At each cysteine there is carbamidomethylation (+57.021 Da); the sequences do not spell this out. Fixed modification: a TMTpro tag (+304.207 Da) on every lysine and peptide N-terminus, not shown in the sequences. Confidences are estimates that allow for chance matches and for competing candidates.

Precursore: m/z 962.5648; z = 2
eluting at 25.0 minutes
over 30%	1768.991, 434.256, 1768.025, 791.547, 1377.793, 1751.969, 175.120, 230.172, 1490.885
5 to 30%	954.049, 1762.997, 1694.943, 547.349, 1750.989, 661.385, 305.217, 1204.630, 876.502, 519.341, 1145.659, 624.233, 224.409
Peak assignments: [(175.12, "y1"), (791.55, "y4"), (1377.79, "y9"), (1490.89, "y10"), (434.26, "b1"), (547.35, "b2"), (661.39, "b3"), (1204.63, "b8"), (1145.66, "y7-NH3"), (519.34, "a2"), (954.05, "precursor-NH3++"), (305.22, "whole tag")]
Leading candidate: EINTNQEALKR (prob. 0.99)
Modifications: only the fixed ones
Theoretical neutral mass: 1923.1035 Da
Explained intensity: 51%
Protein: V-type proton ATPase 116 kDa subunit a 1 (Atp6v0a1, Q9Z1G4)
Taxon: Mus musculus
Measured neutral mass: 1923.115 Da

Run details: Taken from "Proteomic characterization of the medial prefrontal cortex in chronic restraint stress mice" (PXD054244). Species sampled: Mus musculus. Recorded for this sample: material: medial prefrontal cortex. Peptides were produced with trypsin as the protease. Instrument | Orbitrap Fusion Lumos.